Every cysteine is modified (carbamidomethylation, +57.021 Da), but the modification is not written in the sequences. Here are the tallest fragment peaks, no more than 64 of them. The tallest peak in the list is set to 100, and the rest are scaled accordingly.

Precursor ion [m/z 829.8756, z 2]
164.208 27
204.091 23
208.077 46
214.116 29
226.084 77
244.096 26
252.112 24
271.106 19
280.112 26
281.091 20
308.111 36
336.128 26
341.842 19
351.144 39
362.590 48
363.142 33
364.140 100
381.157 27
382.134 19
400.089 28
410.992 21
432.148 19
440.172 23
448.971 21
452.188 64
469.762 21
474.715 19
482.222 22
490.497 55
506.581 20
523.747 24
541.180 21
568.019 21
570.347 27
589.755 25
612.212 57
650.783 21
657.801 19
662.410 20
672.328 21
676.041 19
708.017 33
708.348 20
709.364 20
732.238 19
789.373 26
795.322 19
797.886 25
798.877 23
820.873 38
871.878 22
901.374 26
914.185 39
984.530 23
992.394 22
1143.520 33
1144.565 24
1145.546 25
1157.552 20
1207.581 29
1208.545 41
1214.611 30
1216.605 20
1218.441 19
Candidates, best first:
- ENHACIEGNIM[Oxidation]AQR 85%
- none of these 15%
Theoretical neutral mass: 1657.7301 Da
Explained intensity: 17%
Bond coverage: 4 of 13
Observed mass: 1657.737 Da
Order not fixed by the main ion series: E1-N2, I6-R14
Peak annotations:
ion	m/z
b2-H2O	226.084
b2	244.096
b3-H2O	363.142
b3	381.157
b4	452.188
b5	612.212
prec-H2O^2	820.873

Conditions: Digest: trypsin.